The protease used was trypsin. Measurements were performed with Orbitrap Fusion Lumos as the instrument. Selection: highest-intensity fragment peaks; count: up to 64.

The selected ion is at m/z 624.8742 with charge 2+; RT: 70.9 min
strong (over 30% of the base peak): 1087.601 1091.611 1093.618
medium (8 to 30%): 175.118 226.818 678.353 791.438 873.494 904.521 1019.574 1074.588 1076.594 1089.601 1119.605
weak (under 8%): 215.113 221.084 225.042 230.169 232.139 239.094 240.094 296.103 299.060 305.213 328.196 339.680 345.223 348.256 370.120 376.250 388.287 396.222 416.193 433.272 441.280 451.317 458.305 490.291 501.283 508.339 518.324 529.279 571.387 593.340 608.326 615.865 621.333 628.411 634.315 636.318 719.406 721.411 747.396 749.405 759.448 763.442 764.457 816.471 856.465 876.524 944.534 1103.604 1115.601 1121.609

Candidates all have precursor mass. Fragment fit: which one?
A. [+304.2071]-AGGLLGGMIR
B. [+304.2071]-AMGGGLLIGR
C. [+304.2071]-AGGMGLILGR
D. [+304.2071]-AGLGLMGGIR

C, i.e. [+304.2071]-AGGMGLILGR. Number of matched b and y ions: 7 for A, 12 for B, 16 for C and 7 for D.

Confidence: very high, 99%
Ion assignments: 175.12 (y1+); 232.14 (y2+); 345.22 (y3+); 458.31 (y4+); 571.39 (y5+); 628.41 (y6+); 759.45 (y7+); 816.47 (y8+); 873.49 (y9+); 376.25 (b1+); 433.27 (b2+); 490.29 (b3+); 621.33 (b4+); 678.35 (b5+); 791.44 (b6+); 904.52 (b7+); 215.11 (y2-NH3+); 328.20 (y3-NH3+); 441.28 (y4-NH3+); 856.47 (y9-NH3+); 348.26 (a1+); 593.34 (a4+); 763.44 (a6+); 876.52 (a7+); 615.87 (parent-H2O++); 305.21 (cleaved tag)